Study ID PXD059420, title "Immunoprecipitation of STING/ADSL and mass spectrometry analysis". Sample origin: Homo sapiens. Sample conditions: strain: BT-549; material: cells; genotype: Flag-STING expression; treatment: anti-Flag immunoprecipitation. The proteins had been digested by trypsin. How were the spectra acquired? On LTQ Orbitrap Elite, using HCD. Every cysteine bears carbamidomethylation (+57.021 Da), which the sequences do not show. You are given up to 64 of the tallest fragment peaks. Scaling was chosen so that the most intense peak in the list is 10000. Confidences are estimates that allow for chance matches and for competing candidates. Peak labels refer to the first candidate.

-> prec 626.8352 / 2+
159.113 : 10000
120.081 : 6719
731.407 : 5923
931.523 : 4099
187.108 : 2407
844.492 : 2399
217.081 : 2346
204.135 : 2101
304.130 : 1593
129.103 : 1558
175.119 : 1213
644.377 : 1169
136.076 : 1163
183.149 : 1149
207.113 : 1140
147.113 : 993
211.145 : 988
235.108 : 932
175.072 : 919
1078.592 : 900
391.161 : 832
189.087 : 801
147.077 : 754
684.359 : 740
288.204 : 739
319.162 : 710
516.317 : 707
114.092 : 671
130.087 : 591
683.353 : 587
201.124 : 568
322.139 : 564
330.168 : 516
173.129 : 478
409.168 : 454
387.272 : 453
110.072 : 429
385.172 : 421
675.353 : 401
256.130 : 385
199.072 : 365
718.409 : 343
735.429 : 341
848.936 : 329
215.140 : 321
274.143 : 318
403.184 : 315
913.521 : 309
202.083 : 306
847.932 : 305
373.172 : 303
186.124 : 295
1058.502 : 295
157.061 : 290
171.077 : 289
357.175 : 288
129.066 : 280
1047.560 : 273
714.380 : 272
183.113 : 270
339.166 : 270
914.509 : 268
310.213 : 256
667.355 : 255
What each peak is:
175.119 y1 +R
288.204 y2 +L
387.272 y3 +V
516.317 y4 +E
644.377 y5 +Q
731.407 y6 +S
844.492 y7 +L
931.523 y8 +S
1078.592 y9 +F
175.072 b2 +SS
322.139 b3 +F
409.168 b4 +S
714.380 y6-NH3
913.521 y8-H2O
157.061 b2-H2O
304.130 b3-H2O
391.161 b4-H2O
147.077 a2
173.129 int. SL-CO
183.113 int. SL-H2O
201.124 int. SL
207.113 int. SF-CO
235.108 int. SF
339.166 int. QEV-H2O
357.175 int. QEV
120.081 imm(F)
Plausible peptides:
1) SSFSLSQEVLR (99%)
Calculated mass: 1251.6459 Da; Precursor mass error: +7.9 ppm; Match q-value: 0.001; Protein match: Stimulator of interferon genes protein (STING1, Q86WV6); Position in protein: 321-331; Precursor neutral mass: 1251.656 Da; Specificity: one end was not made by the enzyme; Order taken from the database: none